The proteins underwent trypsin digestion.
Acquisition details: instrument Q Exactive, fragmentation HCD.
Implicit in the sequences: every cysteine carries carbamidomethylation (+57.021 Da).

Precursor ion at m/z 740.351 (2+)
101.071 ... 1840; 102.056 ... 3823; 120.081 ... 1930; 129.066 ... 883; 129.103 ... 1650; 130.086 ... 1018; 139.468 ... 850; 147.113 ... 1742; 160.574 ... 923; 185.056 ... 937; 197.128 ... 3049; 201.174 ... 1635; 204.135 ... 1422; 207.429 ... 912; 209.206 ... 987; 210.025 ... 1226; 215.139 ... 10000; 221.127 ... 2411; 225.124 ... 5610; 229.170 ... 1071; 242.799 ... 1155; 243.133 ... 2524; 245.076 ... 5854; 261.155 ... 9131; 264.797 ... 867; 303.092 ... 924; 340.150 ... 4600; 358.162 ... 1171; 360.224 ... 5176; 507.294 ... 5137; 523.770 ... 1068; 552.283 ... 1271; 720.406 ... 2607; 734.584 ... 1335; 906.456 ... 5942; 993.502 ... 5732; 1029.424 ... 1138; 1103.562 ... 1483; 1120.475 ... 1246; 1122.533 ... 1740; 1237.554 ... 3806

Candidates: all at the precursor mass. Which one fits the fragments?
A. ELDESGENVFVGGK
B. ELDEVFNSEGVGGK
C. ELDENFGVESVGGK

Answer: A
Matched b and y ions: 13 for A, 10 for B and 10 for C.

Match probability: 99%
Fragment annotation:
mz,ion
102.056,a1+
120.081,immonium F
129.103,y1-H2O+
130.086,y1-NH3+
147.113,y1+
204.135,y2+
215.139,a2+
225.124,b2-H2O+
243.133,b2+
245.076,int(DE)
261.155,y3+
340.150,b3-H2O+
358.162,b3+
360.224,y4+
507.294,y5+
720.406,y7+
906.456,y9+
993.502,y10+
1120.475,b10+
1122.533,y11+
1237.554,y12+